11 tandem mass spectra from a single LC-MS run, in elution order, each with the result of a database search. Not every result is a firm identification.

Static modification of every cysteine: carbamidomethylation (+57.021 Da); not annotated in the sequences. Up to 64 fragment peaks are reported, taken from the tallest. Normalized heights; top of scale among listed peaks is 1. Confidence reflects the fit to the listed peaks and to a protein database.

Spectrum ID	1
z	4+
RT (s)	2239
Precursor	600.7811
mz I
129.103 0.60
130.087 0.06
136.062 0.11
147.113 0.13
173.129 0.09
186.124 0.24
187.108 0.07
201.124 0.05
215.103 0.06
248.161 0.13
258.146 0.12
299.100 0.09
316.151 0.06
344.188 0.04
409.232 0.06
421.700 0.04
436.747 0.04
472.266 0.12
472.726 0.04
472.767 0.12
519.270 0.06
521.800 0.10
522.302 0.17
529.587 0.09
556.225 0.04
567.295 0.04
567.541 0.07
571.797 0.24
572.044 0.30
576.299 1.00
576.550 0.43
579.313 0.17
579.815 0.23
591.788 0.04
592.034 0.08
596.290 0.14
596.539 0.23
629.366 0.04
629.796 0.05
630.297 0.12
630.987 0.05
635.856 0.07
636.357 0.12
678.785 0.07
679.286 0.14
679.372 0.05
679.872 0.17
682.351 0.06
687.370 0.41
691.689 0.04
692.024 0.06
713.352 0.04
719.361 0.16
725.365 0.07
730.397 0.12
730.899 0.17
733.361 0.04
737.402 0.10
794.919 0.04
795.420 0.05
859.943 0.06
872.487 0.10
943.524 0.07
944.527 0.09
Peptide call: NDSLSS[Phospho]DQSESVRPSPPKPHR - outside chance, 35% / KSDGVKESSESTNTTIEDEDTK - outside chance, 10% / NDSLS[Phospho]SDQSESVRPSPPKPHR - outside chance, 10% / NDS[Phospho]LSSDQSESVRPSPPKPHR - outside chance, 5%
Fragment ions, taking the likeliest candidate:
| m/z | ion |
|---|---|
| 737.40 | y13 2+ |
| 299.10 | b3-H2O |
| 409.23 | y3 |
| 629.37 | y11 2+ |

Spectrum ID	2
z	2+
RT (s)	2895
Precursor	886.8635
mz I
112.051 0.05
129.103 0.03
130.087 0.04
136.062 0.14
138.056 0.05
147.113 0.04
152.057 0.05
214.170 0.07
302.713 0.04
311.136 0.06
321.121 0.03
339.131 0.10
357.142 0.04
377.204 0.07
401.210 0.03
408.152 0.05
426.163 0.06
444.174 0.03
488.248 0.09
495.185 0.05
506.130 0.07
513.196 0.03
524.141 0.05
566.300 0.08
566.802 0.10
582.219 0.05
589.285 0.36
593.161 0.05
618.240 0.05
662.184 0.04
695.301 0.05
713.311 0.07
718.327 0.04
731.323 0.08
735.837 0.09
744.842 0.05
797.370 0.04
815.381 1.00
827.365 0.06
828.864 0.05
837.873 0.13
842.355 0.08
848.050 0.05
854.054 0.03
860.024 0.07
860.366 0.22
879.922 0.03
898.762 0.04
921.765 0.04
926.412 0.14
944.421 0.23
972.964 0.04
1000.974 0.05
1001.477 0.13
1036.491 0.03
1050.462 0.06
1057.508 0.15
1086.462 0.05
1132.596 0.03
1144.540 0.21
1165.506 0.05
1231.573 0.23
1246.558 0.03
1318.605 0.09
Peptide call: EGS[Phospho]TSSSLEPEPDTEK - favoured, 70% / EGST[Phospho]SSSLEPEPDTEK - outside chance, 30%
The fragments leave the site open.
Fragment ions, taking the likeliest candidate:
| m/z | ion |
|---|---|
| 815.38 | y7 |
| 589.29 | y5 |
| 1231.57 | y11 |
| 944.42 | y8 |
| 860.37 | b9-H3PO4 |
| 1144.54 | y10 |
| 1057.51 | y9 |
| 926.41 | y8-H2O |
| 837.87 | precursor-H3PO4 2+ |
| 1318.61 | y12 |
| 731.32 | b8-H3PO4 |
| 377.20 | y3 |
| 618.24 | b7-H3PO4 |
| 524.14 | b5-H2O |
| 1086.46 | b11-H3PO4 |
| 744.84 | y14-H3PO4 2+ |
| 797.37 | y7-H2O |
| 357.14 | b4-H3PO4 |
| 147.11 | y1 |
| 130.09 | y1-NH3 |
| 718.33 | y6 |
| 444.17 | b5-H3PO4 |
| 129.10 | y1-H2O |

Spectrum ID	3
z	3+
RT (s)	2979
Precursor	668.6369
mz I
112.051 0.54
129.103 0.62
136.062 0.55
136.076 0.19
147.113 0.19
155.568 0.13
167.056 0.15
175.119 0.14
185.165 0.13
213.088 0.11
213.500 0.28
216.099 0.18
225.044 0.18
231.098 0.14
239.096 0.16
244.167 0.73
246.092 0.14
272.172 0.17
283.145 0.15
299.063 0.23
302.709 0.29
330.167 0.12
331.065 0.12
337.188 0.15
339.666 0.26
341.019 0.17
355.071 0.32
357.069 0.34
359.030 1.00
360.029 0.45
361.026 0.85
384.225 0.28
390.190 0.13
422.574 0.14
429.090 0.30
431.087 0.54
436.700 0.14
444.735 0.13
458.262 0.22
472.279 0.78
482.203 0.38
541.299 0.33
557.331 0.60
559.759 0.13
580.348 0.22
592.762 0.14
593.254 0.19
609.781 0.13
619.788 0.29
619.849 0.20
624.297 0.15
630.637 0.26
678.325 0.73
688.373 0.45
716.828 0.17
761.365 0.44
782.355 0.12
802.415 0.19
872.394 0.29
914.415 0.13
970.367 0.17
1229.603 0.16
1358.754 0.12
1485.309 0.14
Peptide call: KTEVVMNSQQT[Phospho]PVGT[Phospho]PK - probable, 90% / KTEVVMNS[Phospho]QQTPVGT[Phospho]PK - outside chance, 10%
The fragments leave the site open.
Fragment ions, taking the likeliest candidate:
| m/z | ion |
|---|---|
| 244.17 | y2 |
| 678.33 | y6 |
| 129.10 | y1-H2O |
| 557.33 | b5 |
| 688.37 | b6 |
| 761.37 | y7-H3PO4 |
| 482.20 | y4 |
| 384.23 | y4-H3PO4 |
| 339.67 | y6 2+ |
| 580.35 | y6-H3PO4 |
| 458.26 | b4 |
| 802.42 | b7 |
| 147.11 | y1 |
| 970.37 | y8-NH3 |
| 609.78 | y11-H3PO4 2+ |
| 330.17 | internal TEV |

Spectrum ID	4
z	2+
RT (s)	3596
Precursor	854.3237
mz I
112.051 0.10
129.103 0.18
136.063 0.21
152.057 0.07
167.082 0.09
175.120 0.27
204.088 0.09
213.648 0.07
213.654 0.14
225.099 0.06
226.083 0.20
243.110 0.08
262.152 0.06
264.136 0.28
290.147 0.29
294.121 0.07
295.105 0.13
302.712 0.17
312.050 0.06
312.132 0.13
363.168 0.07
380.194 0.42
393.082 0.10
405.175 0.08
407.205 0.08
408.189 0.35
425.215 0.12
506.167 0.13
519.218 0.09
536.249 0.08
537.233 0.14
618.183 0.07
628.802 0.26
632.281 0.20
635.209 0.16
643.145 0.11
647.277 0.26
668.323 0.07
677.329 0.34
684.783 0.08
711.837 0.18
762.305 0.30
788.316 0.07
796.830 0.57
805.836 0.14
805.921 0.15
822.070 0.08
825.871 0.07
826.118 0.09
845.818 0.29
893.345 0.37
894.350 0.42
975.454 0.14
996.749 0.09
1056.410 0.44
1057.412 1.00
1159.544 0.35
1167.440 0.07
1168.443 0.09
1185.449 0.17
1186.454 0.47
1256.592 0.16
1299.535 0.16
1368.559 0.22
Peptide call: QNS[Phospho]LEYMDQNDDR - secure, 99%
Fragment ions:
| m/z | ion |
|---|---|
| 1056.41 | y8 |
| 894.35 | y7 iso1 |
| 893.35 | y7 |
| 762.31 | y6 |
| 290.15 | y2 |
| 845.82 | precursor-NH3 2+ |
| 175.12 | y1 |
| 647.28 | y5 |
| 226.08 | b2-NH3 |
| 1185.45 | y9 |
| 635.21 | b5-NH3 |
| 312.13 | b3-H3PO4 |
| 506.17 | b4-NH3 |
| 425.22 | b4-H3PO4 |
| 393.08 | b3-NH3 |
| 519.22 | y4 |
| 1168.44 | y9-H2O iso1 |
| 243.11 | b2 |
| 405.18 | y3 |
| 1167.44 | y9-H2O |
| 225.10 | b2-H2O |

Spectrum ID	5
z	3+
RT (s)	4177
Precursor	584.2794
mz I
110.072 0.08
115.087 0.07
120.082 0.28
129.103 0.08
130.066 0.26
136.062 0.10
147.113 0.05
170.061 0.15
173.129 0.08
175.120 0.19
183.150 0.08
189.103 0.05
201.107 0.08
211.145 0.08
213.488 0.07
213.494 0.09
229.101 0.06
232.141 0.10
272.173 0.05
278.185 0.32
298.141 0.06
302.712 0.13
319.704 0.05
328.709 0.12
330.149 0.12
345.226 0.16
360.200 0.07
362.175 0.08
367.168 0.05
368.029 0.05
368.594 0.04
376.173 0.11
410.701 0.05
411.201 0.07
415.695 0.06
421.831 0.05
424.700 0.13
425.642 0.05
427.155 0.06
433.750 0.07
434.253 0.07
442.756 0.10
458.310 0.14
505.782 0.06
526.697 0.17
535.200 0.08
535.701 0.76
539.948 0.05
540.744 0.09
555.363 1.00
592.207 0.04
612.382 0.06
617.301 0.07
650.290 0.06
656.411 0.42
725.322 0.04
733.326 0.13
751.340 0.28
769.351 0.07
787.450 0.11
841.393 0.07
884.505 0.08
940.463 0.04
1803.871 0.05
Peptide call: ATHTTSST[Phospho]PMTPLLGR - outside chance, 35% / ATHTTSS[Phospho]TPMTPLLGR - outside chance, 25% / ATHTTS[Phospho]STPMTPLLGR - outside chance, 20% / ATHTT[Phospho]SSTPMTPLLGR - outside chance, 15%
The fragments leave the site open.
Fragment ions, taking the likeliest candidate:
| m/z | ion |
|---|---|
| 555.36 | y5 |
| 656.41 | y6 |
| 278.19 | y5 2+ |
| 751.34 | b14-H2O 2+ |
| 175.12 | y1 |
| 345.23 | y3 |
| 458.31 | y4 |
| 328.71 | y6 2+ |
| 330.15 | internal PMT |
| 787.45 | y7 |
| 442.76 | y8 2+ |
| 232.14 | y2 |
| 183.15 | internal PL-CO |
| 884.51 | y8 |
| 110.07 | Imm-H |
| 201.11 | internal PM-CO |
| 211.15 | internal PL |
| 769.35 | b8-H3PO4 |
| 434.25 | y8-H2O 2+ iso1 |
| 411.20 | b4 |
| 433.75 | y8-H2O 2+ |
| 229.10 | internal PM |
| 319.70 | y6-H2O 2+ |

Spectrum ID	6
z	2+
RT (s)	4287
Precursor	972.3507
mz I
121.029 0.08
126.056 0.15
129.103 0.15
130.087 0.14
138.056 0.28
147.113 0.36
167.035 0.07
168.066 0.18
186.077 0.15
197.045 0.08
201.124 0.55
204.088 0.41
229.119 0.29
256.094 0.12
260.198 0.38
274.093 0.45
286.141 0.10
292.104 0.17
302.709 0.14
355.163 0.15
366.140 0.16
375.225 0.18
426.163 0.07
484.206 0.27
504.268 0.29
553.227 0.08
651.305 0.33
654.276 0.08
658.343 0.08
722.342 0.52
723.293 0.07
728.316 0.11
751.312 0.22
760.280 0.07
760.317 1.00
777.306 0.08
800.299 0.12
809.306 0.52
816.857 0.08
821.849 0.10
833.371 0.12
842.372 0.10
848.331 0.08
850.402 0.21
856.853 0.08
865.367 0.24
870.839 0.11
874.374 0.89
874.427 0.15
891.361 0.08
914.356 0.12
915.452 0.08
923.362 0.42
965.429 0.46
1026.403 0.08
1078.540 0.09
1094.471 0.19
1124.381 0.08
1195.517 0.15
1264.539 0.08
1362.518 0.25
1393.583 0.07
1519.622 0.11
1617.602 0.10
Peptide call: DIGS[Phospho]ES[Phospho]TEDQAM[Oxidation]EDIK - secure, 98%
Fragment ions:
| m/z | ion |
|---|---|
| 201.12 | a2 |
| 722.34 | y6 |
| 809.31 | y14-H3PO4 2+ |
| 965.43 | y8 |
| 923.36 | precursor-H3PO4 2+ |
| 260.20 | y2 |
| 147.11 | y1 |
| 651.31 | y5 |
| 504.27 | y4 |
| 229.12 | b2 |
| 484.21 | b5-H3PO4 |
| 1362.52 | y11 |
| 850.40 | y7 |
| 1094.47 | y9 |
| 375.23 | y3 |
| 1195.52 | y10 |
| 355.16 | b4-H3PO4 |
| 129.10 | y1-H2O |
| 130.09 | y1-NH3 |
| 833.37 | y7-NH3 |
| 286.14 | b3 |
| 1617.60 | y14-H3PO4 |
| 1264.54 | y11-H3PO4 |
| 1124.38 | b10-H3PO4 |
| 658.34 | y6-CH4SO |
| 1393.58 | y12-H3PO4 |

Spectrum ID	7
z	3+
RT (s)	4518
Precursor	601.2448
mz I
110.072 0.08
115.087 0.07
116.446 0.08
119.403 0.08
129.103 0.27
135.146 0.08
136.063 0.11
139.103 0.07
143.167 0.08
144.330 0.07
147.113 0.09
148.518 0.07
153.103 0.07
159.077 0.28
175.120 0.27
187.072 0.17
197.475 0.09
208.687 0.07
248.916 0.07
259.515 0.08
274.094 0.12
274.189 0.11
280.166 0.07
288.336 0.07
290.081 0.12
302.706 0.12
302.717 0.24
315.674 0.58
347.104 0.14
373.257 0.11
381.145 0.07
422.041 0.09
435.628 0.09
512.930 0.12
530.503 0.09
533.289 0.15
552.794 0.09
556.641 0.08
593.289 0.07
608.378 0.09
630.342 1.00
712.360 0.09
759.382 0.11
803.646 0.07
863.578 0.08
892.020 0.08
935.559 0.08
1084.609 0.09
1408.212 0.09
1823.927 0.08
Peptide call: DACELES[Phospho]GTEPCVVR - probable, 85% / DACELESGT[Phospho]EPCVVR - outside chance, 15%
The fragments leave the site open.
Fragment ions, taking the likeliest candidate:
| m/z | ion |
|---|---|
| 630.34 | y5 |
| 315.67 | y5 2+ |
| 159.08 | a2 |
| 175.12 | y1 |
| 187.07 | b2 |
| 533.29 | y4 |
| 347.10 | b3 |
| 290.08 | internal CE |
| 274.19 | y2 |
| 759.38 | y6 |
| 373.26 | y3 |

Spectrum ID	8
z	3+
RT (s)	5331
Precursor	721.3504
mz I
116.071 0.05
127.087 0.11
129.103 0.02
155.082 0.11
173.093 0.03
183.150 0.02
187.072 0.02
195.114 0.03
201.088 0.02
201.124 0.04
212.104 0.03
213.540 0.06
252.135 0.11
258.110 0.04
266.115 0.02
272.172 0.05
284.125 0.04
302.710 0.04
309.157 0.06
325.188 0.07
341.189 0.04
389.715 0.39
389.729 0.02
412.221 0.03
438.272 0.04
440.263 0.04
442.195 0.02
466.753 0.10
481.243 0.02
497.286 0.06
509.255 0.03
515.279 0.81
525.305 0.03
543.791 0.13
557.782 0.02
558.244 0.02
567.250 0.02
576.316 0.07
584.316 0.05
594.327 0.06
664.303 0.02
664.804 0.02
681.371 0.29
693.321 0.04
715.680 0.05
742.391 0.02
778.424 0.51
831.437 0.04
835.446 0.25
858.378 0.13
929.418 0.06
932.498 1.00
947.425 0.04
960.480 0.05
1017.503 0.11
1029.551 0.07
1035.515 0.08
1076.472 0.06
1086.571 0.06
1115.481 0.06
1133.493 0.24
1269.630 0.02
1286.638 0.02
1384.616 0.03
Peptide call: LPNLSS[Phospho]PSAEGPPGPPSGPAPR - probable, 95%
Fragment ions:
| m/z | ion |
|---|---|
| 932.50 | y10 |
| 515.28 | y11 2+ |
| 778.42 | y8 |
| 389.72 | y8 2+ |
| 681.37 | y7 |
| 835.45 | y9 |
| 1133.49 | b11 |
| 543.79 | y12 2+ |
| 858.38 | b8-H2O |
| 127.09 | internal GP-CO |
| 155.08 | internal GP |
| 252.14 | internal GPP |
| 466.75 | y10 2+ |
| 1035.52 | b11-H3PO4 |
| 325.19 | b3 |
| 1029.55 | y11 |
| 929.42 | b9-H2O |
| 594.33 | b6-H3PO4 |
| 309.16 | internal GPPG |
| 1115.48 | b11-H2O |
| 1076.47 | b10 |
| 1086.57 | y12 |
| 497.29 | y5 |
| 272.17 | y2 |
| 715.68 | precursor-NH3 3+ |
| 584.32 | y6 |
| 947.43 | b9 |
| 201.12 | internal LS |
| 341.19 | y7 2+ |
| 438.27 | b4 |
| 258.11 | internal AEG |
| 284.13 | internal EGP |
| 440.26 | y4 |
| 525.31 | b5 |
| 1384.62 | b14 |
| 195.11 | internal PP |
| 173.09 | internal AE-CO |
| 412.22 | internal PNLS |
| 212.10 | internal PN |
| 183.15 | a2 |
| 201.09 | internal AE |
| 1269.63 | y14-NH3 |
| 187.07 | internal EG |
| 266.12 | internal EGP-H2O |
| 442.20 | internal PSAEG |

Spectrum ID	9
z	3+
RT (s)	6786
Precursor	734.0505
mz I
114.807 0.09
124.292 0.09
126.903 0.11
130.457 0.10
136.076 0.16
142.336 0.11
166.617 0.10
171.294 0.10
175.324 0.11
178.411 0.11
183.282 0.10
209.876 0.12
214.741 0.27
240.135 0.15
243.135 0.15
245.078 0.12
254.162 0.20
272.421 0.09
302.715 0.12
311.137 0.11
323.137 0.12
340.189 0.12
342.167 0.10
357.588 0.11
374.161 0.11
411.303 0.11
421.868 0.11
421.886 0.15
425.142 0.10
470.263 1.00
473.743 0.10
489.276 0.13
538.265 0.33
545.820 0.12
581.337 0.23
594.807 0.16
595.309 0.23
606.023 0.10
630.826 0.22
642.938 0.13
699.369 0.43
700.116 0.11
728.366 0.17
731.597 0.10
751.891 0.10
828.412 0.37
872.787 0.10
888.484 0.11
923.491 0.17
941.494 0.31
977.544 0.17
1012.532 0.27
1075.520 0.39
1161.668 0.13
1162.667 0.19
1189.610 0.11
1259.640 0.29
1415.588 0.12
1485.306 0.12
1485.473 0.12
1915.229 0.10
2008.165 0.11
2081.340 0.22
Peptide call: RPLLLS[Phospho]ADELALETQPPEK - probable, 90%
Fragment ions:
| m/z | ion |
|---|---|
| 470.26 | y4 |
| 699.37 | y6 |
| 1075.52 | b9 |
| 828.41 | y7 |
| 538.27 | b9 2+ |
| 941.49 | y8 |
| 1259.64 | b11 |
| 1012.53 | y9 |
| 581.34 | b11-H3PO4 2+ |
| 595.31 | b10 2+ iso1 |
| 254.16 | b2 |
| 977.54 | b9-H3PO4 |
| 728.37 | precursor-NH3 3+ |
| 923.49 | y8-H2O |
| 594.81 | b10 2+ |
| 243.14 | internal EL |
| 489.28 | b9-H3PO4 2+ |
| 1161.67 | b11-H3PO4 |
| 245.08 | internal DE |
| 545.82 | b10-H3PO4 2+ |
| 473.74 | b8 2+ |

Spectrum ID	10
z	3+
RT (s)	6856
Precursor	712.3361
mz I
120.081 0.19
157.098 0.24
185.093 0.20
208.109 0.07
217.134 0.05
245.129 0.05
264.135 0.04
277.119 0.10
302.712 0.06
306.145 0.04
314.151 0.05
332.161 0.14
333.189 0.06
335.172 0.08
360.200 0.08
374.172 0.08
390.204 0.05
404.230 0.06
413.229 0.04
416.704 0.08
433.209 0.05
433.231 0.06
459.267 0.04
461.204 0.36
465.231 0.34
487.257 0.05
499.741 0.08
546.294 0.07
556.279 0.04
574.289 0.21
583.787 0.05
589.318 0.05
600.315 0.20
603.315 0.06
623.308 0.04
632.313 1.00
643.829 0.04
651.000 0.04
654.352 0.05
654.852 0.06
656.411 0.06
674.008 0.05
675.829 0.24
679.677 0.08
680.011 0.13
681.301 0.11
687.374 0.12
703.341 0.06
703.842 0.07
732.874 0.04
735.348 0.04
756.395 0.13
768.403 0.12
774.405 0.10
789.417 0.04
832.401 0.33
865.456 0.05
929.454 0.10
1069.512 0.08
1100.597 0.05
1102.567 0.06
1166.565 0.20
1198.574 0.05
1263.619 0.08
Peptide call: SPFEIISPPAS[Phospho]PPEM[Oxidation]VGQR - secure, 99%
Fragment ions:
| m/z | ion |
|---|---|
| 632.31 | y12-H3PO4 2+ |
| 461.20 | b4 |
| 465.23 | y8 2+ |
| 832.40 | y7 |
| 157.10 | a2 |
| 675.83 | y13-H3PO4 2+ |
| 574.29 | b5 |
| 185.09 | b2 |
| 1166.57 | y11-H3PO4 |
| 120.08 | Imm-F |
| 332.16 | b3 |
| 756.40 | b7-H2O |
| 680.01 | precursor-H3PO4 3+ iso1 |
| 768.40 | y7-CH4SO |
| 687.37 | b6 |
| 681.30 | y12 2+ |
| 277.12 | internal FE |
| 774.41 | b7 |
| 929.45 | y8 |
| 499.74 | y9-H3PO4 2+ |
| 679.68 | precursor-H3PO4 3+ |
| 360.20 | y3 |
| 416.70 | y7 2+ |
| 1263.62 | y12-H3PO4 |
| 374.17 | internal PFE |
| 1069.51 | y10-H3PO4 |
| 546.29 | a5 |
| 433.23 | y8-CH4SO 2+ |
| 433.21 | a4 |
| 245.13 | internal PF |
| 314.15 | b3-H2O |
| 865.46 | y8-CH4SO |
| 390.20 | internal FEI |
| 583.79 | y11-H3PO4 2+ |
| 217.13 | internal PF-CO |
| 487.26 | internal PFEI |
| 556.28 | b5-H2O |
| 735.35 | y6 |
| 459.27 | y4 |

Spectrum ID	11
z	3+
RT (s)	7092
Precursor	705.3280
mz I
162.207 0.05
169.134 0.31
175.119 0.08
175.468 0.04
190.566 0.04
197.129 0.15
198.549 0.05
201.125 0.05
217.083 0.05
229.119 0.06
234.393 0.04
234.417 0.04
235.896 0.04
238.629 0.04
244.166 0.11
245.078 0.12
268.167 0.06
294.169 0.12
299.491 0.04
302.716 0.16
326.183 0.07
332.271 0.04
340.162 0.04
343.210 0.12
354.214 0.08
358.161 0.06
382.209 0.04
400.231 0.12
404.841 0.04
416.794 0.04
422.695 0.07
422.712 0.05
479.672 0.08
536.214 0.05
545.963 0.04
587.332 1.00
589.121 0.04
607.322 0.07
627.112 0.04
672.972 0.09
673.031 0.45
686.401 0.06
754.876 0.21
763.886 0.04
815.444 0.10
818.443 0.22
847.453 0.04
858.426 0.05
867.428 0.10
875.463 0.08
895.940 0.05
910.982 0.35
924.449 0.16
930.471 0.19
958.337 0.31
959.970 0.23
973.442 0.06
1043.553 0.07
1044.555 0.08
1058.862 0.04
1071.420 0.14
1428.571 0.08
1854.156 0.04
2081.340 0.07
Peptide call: KGSMSDS[Phospho]ANILDEVPFPAR - uncertain, 40% / KGSMS[Phospho]DSANILDEVPFPAR - outside chance, 35% / KGS[Phospho]MSDSANILDEVPFPAR - outside chance, 20%
The fragments leave the site open.
Fragment ions, taking the likeliest candidate:
| m/z | ion |
|---|---|
| 587.33 | y5 |
| 958.34 | b9 |
| 930.47 | y8 |
| 1071.42 | b10 |
| 294.17 | y5 2+ |
| 343.21 | y3 |
| 815.44 | y7 |
| 479.67 | b9 2+ |
| 1044.56 | y9 iso1 |
| 175.12 | y1 |
| 1428.57 | b13 |
| 1043.55 | y9 |
| 326.18 | y3-NH3 |
| 686.40 | y6 |
| 973.44 | b10-H3PO4 |
| 358.16 | internal LDE |
| 536.21 | b10 2+ |

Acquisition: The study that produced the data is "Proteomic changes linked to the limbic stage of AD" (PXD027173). organism=Homo sapiens. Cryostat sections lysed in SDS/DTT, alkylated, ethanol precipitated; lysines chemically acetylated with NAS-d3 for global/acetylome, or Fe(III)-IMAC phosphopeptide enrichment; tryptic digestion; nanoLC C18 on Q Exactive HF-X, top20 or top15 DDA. The sample: material: brain tissue, perirhinal cortex; clinical group: Alzheimer's disease (Braak stage III-IV); extract: Fe(III)-IMAC phosphopeptide enrichment. Proteins were proteolysed with trypsin. Method used for fragmentation: HCD.